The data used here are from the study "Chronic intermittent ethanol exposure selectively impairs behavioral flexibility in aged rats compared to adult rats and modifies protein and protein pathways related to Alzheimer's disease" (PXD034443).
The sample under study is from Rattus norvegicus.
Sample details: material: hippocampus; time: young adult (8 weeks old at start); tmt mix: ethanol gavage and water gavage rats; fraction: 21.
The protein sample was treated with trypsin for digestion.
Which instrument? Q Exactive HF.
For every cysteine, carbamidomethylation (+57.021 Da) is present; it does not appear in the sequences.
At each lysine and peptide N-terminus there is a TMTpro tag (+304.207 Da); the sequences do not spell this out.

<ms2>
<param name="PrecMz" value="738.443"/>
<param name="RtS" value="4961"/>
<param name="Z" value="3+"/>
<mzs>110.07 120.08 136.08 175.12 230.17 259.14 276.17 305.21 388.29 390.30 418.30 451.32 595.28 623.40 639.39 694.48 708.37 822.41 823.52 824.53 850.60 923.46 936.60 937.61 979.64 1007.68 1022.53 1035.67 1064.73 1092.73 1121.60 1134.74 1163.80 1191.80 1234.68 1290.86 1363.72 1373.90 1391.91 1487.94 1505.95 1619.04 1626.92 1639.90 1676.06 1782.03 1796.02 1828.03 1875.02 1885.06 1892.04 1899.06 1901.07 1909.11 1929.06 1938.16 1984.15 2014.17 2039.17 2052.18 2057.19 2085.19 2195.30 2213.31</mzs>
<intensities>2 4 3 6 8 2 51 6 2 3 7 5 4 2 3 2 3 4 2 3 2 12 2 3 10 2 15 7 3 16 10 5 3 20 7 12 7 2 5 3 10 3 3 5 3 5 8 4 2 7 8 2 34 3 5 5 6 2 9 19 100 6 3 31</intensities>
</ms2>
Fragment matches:
276.17 → y2
2213.31 → precursor
1191.80 → b5
1092.73 → b4
1022.53 → y9
1290.86 → b6
923.46 → y8
979.64 → b3
1121.60 → y10
1505.95 → b8
1796.02 → y13
1363.72 → y12
418.30 → b1
1234.68 → y11
175.12 → y1
305.21 → tag ion
1938.16 → b12
1391.91 → b7
595.28 → y5
822.41 → y7
120.08 → imm. F
708.37 → y6
390.30 → a1
1619.04 → b9
1487.94 → b8-H2O
1676.06 → b10
1064.73 → a4
1163.80 → a5
259.14 → y2-NH3
850.60 → b2
1373.90 → b7-H2O
Putative peptide: IKELVVTNLGFDTR
Chance of being right: 0.99
Molecular formula: C88[13C]14H171N21[15N]4O28; Theoretical neutral mass: 2212.3076 Da; Explained intensity: 50%; Bond coverage: 12 of 13; Protein match: ATP-dependent 6-phosphofructokinase, platelet type (Pfkp, P47860)